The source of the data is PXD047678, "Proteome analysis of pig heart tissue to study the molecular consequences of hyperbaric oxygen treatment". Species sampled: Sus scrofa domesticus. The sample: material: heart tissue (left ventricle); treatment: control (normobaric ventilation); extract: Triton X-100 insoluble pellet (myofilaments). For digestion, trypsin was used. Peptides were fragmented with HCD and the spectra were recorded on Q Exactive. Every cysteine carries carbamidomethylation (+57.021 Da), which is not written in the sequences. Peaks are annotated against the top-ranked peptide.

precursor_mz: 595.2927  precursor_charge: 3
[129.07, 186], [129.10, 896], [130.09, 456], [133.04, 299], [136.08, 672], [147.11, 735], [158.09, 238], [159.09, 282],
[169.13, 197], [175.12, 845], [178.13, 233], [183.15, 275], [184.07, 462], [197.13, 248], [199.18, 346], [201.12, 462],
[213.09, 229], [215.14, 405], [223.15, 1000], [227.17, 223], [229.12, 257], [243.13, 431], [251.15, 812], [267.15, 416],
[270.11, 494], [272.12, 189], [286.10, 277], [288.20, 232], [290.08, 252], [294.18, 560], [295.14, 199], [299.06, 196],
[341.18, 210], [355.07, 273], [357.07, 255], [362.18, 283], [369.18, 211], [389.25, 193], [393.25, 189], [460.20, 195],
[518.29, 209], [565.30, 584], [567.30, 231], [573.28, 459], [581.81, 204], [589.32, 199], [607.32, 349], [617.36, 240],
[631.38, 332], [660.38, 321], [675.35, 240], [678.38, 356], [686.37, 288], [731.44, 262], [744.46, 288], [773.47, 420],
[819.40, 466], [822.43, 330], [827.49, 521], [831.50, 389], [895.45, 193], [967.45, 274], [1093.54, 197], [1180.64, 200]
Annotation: y1 (147.11) | y2 (294.18) | y3 (393.25) | y3²⁺ (197.13) | y5 (565.30) | y6 (678.38) | y8 (967.45) | b4 (460.20) | b5 (573.28) | b6 (686.37) | y1-H2O (129.10) | y1-NH3 (130.09) | int(GDV) (272.12) | imm. C(cam) (133.04)
Proposed peptide: TKDDIIMCEIGDVFK
Match probability: 99%
Formula: C77H126N18O26S2
Precursor error: +1.7 ppm
Share of listed intensity explained: 26%
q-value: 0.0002
Stretches of unproven order: T1-D4, C8-E9, G11-D12